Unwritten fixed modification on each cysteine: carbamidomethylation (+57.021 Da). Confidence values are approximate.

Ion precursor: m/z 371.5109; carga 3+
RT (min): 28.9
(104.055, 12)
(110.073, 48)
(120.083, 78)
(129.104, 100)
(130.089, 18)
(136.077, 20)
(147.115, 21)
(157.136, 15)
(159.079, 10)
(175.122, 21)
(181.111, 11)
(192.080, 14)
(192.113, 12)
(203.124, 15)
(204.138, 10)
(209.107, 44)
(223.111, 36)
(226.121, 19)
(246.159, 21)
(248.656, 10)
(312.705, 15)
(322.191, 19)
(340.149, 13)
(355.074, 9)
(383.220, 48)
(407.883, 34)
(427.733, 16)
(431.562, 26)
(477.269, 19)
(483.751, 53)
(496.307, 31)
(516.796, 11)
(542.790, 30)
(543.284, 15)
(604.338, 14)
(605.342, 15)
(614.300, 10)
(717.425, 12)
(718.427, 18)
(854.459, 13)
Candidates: no reliable match
Measured neutral mass: 1111.511 Da

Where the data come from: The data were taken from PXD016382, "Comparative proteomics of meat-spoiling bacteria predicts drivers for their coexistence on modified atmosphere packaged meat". The sample: material: bacterial cells; medium: meat simulation medium; time: exponential growth phase. The proteins underwent trypsin digestion. Instrument = Q Exactive HF-X; fragmentation = HCD.